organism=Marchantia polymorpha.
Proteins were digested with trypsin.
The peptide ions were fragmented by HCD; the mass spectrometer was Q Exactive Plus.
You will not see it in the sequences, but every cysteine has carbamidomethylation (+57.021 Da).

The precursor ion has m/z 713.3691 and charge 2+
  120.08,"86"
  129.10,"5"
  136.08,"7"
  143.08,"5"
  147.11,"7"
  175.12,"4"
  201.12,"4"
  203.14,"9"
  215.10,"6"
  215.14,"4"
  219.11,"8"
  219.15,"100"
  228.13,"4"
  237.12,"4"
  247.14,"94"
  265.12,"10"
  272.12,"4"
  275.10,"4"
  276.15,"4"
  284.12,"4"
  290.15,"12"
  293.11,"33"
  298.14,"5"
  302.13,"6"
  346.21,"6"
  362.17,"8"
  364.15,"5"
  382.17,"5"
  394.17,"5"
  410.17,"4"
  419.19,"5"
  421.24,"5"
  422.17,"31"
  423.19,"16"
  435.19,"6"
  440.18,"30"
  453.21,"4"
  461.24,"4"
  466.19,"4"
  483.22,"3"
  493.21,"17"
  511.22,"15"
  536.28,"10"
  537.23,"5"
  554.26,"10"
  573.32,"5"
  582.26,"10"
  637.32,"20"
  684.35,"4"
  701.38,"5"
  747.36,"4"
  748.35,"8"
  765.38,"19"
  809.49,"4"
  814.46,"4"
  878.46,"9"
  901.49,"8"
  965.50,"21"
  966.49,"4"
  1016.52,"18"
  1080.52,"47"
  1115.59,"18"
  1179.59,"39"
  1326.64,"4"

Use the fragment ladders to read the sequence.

Precursor m/z = 713.3691, charge = 2+, neutral mass = 1424.724 Da.

Take water plus a proton (19.018) as the start and read the y series from the C-terminus:
y1 147.11: +128.09 = K
y2 276.15: +129.04 = E
y3 423.19: +147.04 = M(+15.99)
y4 536.28: +113.09 = L/I
y5 637.32: +101.04 = T
y6 765.38: +128.06 = Q
y7 878.46: +113.08 = L/I
y8 965.50: +87.04 = S
y9 1080.52: +115.02 = D
y10 1179.59: +99.07 = V
How far from the last y ion to MH+? 246.14 = a gap, perhaps F + V

The b ladder begins at 1.007 (a proton) and is read from the N-terminus:
b2 247.14: +246.13 = a gap, perhaps F + V
b3 346.21: +99.07 = V
b4 461.24: +115.03 = D

Reading, N- to C-terminus: [246.13]VDSLQTLM(+15.99)EK (unresolved stretches are given as masses). Mass does not tell L from I, so L stands for either.

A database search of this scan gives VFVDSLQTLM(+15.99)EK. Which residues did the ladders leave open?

The gap of 246.13 is VF, calculated 246.137.
Calculated mass 1424.722 Da; observed 1424.724 Da.

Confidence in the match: near certain
Assignments:
120.08  F immonium
129.10  y1-H2O
147.11  y1
201.12  internal SL
215.10  internal VD
215.14  internal TL
219.15  a2
247.14  b2
276.15  y2
284.12  internal VDS-H2O
302.13  internal VDS
346.21  b3
362.17  internal FVD
423.19  y3
461.24  b4
536.28  y4
573.32  y5-CH4SO
637.32  y5
701.38  y6-CH4SO
747.36  y6-H2O
748.35  y6-NH3
765.38  y6
878.46  y7
901.49  y8-CH4SO
965.50  y8
1016.52  y9-CH4SO
1080.52  y9
1115.59  y10-CH4SO
1179.59  y10